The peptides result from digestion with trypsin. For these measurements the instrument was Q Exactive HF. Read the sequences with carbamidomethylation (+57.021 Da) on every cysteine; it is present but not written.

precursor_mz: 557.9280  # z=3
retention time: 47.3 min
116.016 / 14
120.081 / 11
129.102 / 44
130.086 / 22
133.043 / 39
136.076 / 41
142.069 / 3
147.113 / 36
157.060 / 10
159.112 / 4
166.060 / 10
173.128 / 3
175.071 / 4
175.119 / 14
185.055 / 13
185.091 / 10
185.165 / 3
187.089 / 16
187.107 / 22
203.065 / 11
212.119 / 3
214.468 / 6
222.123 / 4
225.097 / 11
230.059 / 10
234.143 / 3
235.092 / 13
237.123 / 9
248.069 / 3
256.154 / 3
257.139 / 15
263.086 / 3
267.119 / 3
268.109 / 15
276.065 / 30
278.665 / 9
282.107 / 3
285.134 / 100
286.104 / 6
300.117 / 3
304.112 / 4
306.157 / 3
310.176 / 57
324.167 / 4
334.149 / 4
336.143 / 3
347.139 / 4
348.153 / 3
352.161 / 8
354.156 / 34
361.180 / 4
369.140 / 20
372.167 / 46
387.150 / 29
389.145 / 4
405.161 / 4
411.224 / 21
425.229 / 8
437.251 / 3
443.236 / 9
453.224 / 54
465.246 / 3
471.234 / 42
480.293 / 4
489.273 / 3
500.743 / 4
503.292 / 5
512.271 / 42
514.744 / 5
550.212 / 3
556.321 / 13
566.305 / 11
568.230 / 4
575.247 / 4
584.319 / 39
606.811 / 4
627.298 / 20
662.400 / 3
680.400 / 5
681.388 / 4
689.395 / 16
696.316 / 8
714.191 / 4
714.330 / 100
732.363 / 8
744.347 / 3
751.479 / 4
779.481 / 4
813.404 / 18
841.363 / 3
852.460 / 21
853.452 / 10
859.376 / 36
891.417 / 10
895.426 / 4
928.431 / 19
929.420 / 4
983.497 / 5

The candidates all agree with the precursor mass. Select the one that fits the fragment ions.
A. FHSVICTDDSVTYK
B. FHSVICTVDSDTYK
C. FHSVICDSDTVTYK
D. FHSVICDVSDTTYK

Answer: D, FHSVICDVSDTTYK. Matched b and y ion counts: 9 for A, 9 for B, 11 for C and 14 for D.

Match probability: 99%
Explained peaks: y1 +K at 147.113, y2 +Y at 310.176, y3 +T at 411.224, y4 +T at 512.271, y5 +D at 627.298, y6 +S at 714.330, y7 +V at 813.404, y8 +D at 928.431, b2 +FH at 285.134, b3 +S at 372.167, b4 +V at 471.234, b5 +I at 584.319, b6 +C at 744.347, b7 +D at 859.376, y1-H2O at 129.102, y1-NH3 at 130.086, y6-H2O at 696.316, b3-H2O at 354.156, b4-H2O at 453.224, b5-H2O at 566.305, b7-H2O at 841.363, a2 at 257.139, a5 at 556.321, SV-CO internal at 159.112, SD-CO internal at 175.071, SD-H2O internal at 185.055, SV internal at 187.107, SD internal at 203.065, HS internal at 225.097, CD-CO internal at 248.069, CD internal at 276.065, SDT-H2O internal at 286.104, SDT internal at 304.112, HSV-H2O internal at 306.157, HSV internal at 324.167, SDTT internal at 405.161, HSVI internal at 437.251, imm(F) at 120.081, imm(C(cam)) at 133.043, imm(Y) at 136.076